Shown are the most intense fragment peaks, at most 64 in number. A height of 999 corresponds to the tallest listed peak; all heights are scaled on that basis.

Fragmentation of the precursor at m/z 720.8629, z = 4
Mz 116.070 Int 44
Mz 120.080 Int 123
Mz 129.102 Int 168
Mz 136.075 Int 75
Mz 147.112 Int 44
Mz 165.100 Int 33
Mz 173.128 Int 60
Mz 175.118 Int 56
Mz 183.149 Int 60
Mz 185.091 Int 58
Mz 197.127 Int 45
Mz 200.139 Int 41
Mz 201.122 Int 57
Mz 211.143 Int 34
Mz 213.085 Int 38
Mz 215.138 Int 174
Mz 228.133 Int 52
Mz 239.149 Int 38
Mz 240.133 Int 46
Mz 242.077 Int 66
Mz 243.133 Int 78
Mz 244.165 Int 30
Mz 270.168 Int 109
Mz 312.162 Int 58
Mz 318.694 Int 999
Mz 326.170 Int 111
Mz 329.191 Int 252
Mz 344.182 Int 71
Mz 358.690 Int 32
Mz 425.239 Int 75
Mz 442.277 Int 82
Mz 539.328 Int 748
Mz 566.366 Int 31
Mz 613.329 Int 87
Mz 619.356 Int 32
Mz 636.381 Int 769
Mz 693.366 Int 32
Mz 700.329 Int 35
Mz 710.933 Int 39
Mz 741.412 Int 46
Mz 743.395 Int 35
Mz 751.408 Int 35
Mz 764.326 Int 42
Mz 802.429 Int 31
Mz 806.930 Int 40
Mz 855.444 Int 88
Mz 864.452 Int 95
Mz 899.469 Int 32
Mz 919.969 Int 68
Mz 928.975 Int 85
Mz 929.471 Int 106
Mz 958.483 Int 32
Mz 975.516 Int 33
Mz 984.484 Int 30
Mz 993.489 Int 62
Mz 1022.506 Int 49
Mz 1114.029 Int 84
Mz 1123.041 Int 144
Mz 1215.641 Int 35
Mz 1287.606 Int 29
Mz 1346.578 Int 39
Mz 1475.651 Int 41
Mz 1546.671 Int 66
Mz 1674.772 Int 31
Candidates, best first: {"ELTVQKAEALMRELDEEGSDPPLPGR": 0.99}
PTMs: none
Elemental formula: C122H202N34O44S
Mass error: -3.8 ppm
Species: Homo sapiens
Precursor neutral mass: 2879.422 Da
What each peak is:
y3 2+: 165.100
int. TV-CO: 173.128
y1: 175.118
int. PL-CO: 183.149
int. DP-CO: 185.091
int. KA: 200.139
int. TV: 201.122
int. PL: 211.143
int. DP: 213.085
a2: 215.138
int. VQ: 228.133
b2: 243.133
y5 2+: 270.168
y3-NH3: 312.162
y6 2+: 318.694
b3-H2O: 326.170
y3: 329.191
b3: 344.182
b4-H2O: 425.239
y4: 442.277
y5: 539.328
y6-NH3: 619.356
y6: 636.381
y7: 751.408
b14 2+: 806.930
b15-H2O 2+: 855.444
b15 2+: 864.452
b16-H2O 2+: 919.969
b16 2+: 928.975
b16 2+ iso1: 929.471
b17-H2O 2+: 984.484
b17 2+: 993.489
b20-H2O 2+: 1114.029
b20 2+: 1123.041

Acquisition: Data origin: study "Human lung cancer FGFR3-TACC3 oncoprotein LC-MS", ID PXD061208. Sample source (organism): Homo sapiens. The study looks for interaction partners that may mediate oncogenesis driven by the FGFR3-TACC3 fusion in lung cancer. FLAG immunoprecipitates from A549 cells expressing FGFR3 or one of two FGFR3-TACC3 fusion variants (FTS, FTL) were analysed by label-free quantitative proteomics. The sample: strain: A549; material: cell lysate immunoprecipitate; genotype: FGFR3 overexpression; extract: anti-FLAG immunoprecipitation. For digestion, trypsin was used. Acquired on Orbitrap Exploris 480 with HCD.